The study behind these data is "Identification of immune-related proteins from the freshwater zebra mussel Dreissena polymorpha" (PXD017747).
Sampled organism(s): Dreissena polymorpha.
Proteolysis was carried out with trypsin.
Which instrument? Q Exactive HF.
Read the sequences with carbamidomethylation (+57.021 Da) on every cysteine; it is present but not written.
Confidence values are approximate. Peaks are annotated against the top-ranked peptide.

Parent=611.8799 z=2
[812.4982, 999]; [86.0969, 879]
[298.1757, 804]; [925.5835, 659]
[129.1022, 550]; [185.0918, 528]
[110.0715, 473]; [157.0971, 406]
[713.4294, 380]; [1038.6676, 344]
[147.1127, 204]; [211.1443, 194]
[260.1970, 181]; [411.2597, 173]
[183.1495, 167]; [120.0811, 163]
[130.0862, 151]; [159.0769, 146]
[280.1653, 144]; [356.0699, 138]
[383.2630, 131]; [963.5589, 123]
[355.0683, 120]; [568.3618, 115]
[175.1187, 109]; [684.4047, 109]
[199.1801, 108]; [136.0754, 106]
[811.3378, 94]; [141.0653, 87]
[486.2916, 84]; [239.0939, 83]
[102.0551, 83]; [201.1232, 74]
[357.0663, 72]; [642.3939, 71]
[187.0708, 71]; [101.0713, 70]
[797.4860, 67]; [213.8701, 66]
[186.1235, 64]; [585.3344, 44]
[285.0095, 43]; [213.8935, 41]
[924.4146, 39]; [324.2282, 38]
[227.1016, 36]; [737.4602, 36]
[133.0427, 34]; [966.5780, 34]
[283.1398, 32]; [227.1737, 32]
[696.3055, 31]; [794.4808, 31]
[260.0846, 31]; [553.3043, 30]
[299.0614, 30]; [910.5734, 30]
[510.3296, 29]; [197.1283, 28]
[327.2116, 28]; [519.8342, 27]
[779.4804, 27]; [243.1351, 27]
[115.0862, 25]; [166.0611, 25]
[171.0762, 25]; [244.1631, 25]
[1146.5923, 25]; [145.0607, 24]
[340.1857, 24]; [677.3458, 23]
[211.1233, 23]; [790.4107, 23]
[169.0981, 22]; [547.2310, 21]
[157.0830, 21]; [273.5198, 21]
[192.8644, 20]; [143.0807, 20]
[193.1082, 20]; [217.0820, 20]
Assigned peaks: 86.0969 (imm(L/I)); 102.0551 (imm(E)); 129.1022 (y1-18); 130.0862 (y1-17); 147.1127 (y1); 157.0971 (a2); 183.1495 (internal PL-28); 185.0918 (b2); 199.1801 (internal LI-28); 211.1443 (internal PL); 227.1016 (internal PE); 227.1737 (internal LI); 243.1351 (internal EL); 260.1970 (y2); 280.1653 (b3-18); 298.1757 (b3); 324.2282 (internal PLI); 327.2116 (internal VAR); 340.1857 (internal PEL); 383.2630 (a4); 411.2597 (b4); 486.2916 (y4); 510.3296 (b5); 519.8342 (y9(2+)); 568.3618 (y10(2+)); 642.3939 (y5); 713.4294 (y6); 737.4602 (b7); 794.4808 (y7-18); 812.4982 (y7); 925.5835 (y8); 963.5589 (b9); 1038.6676 (y9)
Rank 1: SPLIVARPELK
How sure: secure
Mods: none | Formula: C56H99N15O15 | Mass error: +0.6 ppm | Backbone bonds with an ion: 9 of 10 | Precursor neutral mass: 1221.745 Da